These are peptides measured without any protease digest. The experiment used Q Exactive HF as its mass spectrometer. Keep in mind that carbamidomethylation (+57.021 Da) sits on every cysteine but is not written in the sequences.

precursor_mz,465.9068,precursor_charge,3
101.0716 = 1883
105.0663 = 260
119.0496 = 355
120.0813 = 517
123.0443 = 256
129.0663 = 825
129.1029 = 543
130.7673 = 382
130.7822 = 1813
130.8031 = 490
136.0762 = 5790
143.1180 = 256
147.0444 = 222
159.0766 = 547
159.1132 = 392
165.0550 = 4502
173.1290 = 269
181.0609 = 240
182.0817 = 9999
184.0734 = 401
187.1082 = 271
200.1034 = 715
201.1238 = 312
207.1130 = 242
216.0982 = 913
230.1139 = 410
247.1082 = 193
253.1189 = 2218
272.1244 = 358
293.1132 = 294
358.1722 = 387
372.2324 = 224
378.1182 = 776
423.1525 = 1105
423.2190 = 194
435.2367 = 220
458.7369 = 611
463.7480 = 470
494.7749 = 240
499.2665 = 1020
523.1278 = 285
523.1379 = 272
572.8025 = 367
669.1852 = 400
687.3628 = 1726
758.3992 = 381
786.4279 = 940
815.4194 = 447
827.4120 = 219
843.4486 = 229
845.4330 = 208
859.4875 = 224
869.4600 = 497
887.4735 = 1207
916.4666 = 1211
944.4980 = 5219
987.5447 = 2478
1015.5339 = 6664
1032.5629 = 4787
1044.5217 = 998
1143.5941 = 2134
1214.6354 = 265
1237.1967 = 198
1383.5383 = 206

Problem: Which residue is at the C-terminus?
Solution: Y, that is, tyrosine.

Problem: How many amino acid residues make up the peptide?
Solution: Length: 13 residues.

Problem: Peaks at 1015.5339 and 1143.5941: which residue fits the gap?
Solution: The gap is 128.0602, which matches glutamine (Q), residue mass 128.0586.

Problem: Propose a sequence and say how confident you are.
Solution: RKMVGDVTGAQAY
Reliability: 0.99
Close rivals: none

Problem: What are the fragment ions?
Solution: 182.0817 is y1+, 1015.5339 is b10+, 136.0762 is imm. Y, 944.4980 is b9+, 987.5447 is a10+, 253.1189 is y2+, 1143.5941 is b11+, 101.0716 is imm. Q, 687.3628 is b6+, 887.4735 is b8+, 499.2665 is b10-H2O++, 786.4279 is b7+, 129.0663 is GA internal, 200.1034 is AQ internal, 159.0766 is TG internal, 869.4600 is b8-H2O+, 463.7480 is b9-H2O++, 230.1139 is TGA internal, 358.1722 is TGAQ internal, 272.1244 is VGD internal, 201.1238 is VT internal, 173.1290 is VT-CO internal, 1214.6354 is b12+, 859.4875 is a8+, 435.2367 is b8-H2O++

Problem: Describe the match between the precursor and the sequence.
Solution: The m/z calculates to 465.9065, so the error is +0.7 ppm.

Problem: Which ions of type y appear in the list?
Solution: y1 and y2.

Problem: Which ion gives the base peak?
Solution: m/z: 182.0817 | Ion: y1+ | Description: the last residue (Y), charge 1+

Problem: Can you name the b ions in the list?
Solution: b6, b7, b8, b9, b10, b11 and b12.